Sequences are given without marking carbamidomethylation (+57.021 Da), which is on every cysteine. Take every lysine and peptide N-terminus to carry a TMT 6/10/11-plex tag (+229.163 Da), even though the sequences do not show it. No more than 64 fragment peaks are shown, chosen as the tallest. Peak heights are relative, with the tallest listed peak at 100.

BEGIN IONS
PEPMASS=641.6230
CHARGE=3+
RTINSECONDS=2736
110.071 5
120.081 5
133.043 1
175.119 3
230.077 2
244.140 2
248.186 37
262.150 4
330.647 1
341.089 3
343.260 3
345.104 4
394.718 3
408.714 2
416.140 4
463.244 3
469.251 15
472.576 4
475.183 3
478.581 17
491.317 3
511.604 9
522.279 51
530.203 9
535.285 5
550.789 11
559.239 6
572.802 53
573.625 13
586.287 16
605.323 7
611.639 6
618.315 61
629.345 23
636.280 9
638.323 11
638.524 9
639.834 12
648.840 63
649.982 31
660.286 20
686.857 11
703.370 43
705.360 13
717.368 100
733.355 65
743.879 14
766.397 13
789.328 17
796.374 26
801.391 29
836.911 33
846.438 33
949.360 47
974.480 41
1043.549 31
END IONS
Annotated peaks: 175.12 y1+ +R; 262.15 y2+ +S; 559.24 y4+ +CH; 660.29 y5+ +T; 330.65 y5++; 789.33 y6+ +E; 949.36 y7+ +C; 475.18 y7++; 586.29 b2+ +LY(ph); 733.36 b3+ +F; 846.44 b4+ +L; 244.14 y2-H2O+; 530.20 y8-H2O++; 705.36 a3+; 110.07 imm(H); 120.08 imm(F); 133.04 imm(C(cam))
Proposed peptide: LY(ph)FLQCETCHSR, almost certain
Molecular formula: C77[13C]4H125N21[15N]O26PS2 | Mass error: +2.7 ppm | Share of listed intensity explained: 24% | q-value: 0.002 | Source protein: Eukaryotic translation initiation factor 2 subunit 2 (EIF2S2, P20042) | Location: 297-308 | Measured neutral mass: 1921.847 Da | Order taken from the database: L1-Y2, C9-H10

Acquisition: organism=Homo sapiens. Cells lysed in denaturing buffer, reduced/alkylated, trypsin digested, desalted; anti-phosphotyrosine (pY-1000) immunoprecipitation, TMT labelling, IMAC enrichment; nanoLC-MS/MS on Q Exactive HF-X with TMT quantification. Experimental condition: material: KRAS G12C lung cancer cell lines; genotype: KRAS G12C; extract: phosphotyrosine peptide enrichment (anti-pY-1000 and IMAC). Digestion was done with trypsin.